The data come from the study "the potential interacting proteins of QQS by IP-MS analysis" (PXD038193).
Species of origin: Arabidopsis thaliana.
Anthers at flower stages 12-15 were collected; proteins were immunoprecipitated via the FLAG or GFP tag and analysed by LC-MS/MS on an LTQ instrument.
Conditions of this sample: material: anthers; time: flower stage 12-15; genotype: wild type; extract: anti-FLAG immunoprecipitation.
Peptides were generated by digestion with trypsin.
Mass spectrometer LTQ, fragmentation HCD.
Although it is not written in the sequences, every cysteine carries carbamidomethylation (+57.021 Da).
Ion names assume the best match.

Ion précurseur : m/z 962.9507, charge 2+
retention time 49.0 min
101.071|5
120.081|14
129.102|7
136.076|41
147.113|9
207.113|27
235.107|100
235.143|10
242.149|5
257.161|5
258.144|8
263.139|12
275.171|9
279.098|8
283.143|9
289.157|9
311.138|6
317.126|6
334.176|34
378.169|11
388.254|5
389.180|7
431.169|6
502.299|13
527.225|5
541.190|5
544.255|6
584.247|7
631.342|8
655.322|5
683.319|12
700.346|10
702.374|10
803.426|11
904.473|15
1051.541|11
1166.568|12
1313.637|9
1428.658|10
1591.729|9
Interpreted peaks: 101.071 -> imm(Q), 120.081 -> imm(F), 129.102 -> y1-H2O, 136.076 -> imm(Y), 147.113 -> y1, 207.113 -> a2, 235.107 -> b2, 235.143 -> int(VY-CO), 242.149 -> int(IQ), 257.161 -> y2-H2O, 258.144 -> y2-NH3, 263.139 -> int(VY), 275.171 -> y2, 279.098 -> int(YD), 334.176 -> b3, 388.254 -> y3, 502.299 -> y4, 541.190 -> int(YDFD), 631.342 -> y5, 702.374 -> y6, 803.426 -> y7, 904.473 -> y8, 1051.541 -> y9, 1166.568 -> y10, 1313.637 -> y11, 1428.658 -> y12, 1591.729 -> y13
Proposed sequence: YAVYDFDFTTAENIQK (confidence 0.99)
Mods: none; Calculated monoisotopic mass: 1923.8891 Da; Explained intensity: 81%; Cleavages seen: 14 of 15; Precursor neutral mass: 1923.887 Da; Order taken from the database: Y1-A2